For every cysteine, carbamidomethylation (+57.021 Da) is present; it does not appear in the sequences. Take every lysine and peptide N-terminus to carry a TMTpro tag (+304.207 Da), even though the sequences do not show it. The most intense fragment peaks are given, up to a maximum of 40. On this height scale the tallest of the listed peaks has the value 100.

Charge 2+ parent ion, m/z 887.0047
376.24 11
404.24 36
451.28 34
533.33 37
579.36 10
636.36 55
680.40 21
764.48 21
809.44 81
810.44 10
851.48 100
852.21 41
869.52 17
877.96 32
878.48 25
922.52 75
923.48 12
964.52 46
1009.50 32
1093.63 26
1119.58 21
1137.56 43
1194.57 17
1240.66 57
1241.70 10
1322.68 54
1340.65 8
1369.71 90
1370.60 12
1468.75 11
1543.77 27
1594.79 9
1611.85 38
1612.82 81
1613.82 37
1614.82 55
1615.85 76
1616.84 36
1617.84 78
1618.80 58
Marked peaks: 451.28: y1; 579.36: y2; 636.36: y3; 764.48: y4; 851.48: y5; 964.52: y6; 1093.63: y7; 1240.66: y8; 1369.71: y9; 404.24: b1; 533.33: b2; 680.40: b3; 809.44: b4; 922.52: b5; 1009.50: b6; 1137.56: b7; 1194.57: b8; 1322.68: b9; 1119.58: b7-H2O; 376.24: a1; 877.96: p-H2O++; 810.44: b4 13C; 923.48: b5 13C; 1241.70: y8 13C; 1370.60: y9 13C
Candidate: VEFEISQGQK - firm, 99%
Mods: only the fixed ones
Formula: C67[13C]14H131N15[15N]4O24
Monoisotopic mass: 1771.9965 Da
Matched intensity: 61%
Backbone bonds with an ion: 9 of 9
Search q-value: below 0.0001
Measured neutral mass: 1771.995 Da
Order taken from the database: none

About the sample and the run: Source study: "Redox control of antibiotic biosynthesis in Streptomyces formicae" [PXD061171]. Taxon: Streptomyces formicae. Conditions of this sample: material: whole-cell biomass; medium: SFM agar; time: 5 days growth. Digestion protease: trypsin. These are CID spectra acquired on Orbitrap Eclipse. MS2 resolution: low (0.5 m/z tolerance).